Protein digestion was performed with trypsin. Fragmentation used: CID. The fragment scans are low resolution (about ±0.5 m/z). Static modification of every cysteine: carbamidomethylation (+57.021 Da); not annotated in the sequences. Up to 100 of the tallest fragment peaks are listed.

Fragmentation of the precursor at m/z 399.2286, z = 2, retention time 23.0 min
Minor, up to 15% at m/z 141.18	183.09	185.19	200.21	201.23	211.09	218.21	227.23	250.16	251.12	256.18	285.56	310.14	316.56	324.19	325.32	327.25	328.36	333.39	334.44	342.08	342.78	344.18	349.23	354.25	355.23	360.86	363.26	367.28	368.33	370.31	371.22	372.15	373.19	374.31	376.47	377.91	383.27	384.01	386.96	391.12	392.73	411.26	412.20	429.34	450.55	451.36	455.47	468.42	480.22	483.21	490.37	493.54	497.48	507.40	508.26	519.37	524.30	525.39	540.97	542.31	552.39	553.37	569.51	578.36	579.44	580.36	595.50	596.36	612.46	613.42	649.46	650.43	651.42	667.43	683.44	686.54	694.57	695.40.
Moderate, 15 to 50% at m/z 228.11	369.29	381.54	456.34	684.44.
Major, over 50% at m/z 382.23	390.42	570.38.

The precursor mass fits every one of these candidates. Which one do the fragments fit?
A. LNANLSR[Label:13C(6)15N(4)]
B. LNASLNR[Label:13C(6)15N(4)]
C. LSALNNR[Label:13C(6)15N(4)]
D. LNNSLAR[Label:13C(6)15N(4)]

LNNSLAR[Label:13C(6)15N(4)], listed as D. Matched b and y fragment ions: 8 for A, 9 for B, 5 for C and 13 for D.

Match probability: 0.99
What each peak is:
185.19  y1
200.21  a2
211.09  b2-NH3
228.11  b2
256.18  y2
325.32  b3-NH3
342.78  y6^2+
369.29  y3
370.31  y3 isotope
390.42  parent-H2O^2+
411.26  b4-H2O
412.20  b4-NH3
429.34  b4
456.34  y4
525.39  b5-NH3
542.31  b5
552.39  y5-H2O
553.37  y5-NH3
570.38  y5
613.42  b6
667.43  y6-NH3
684.44  y6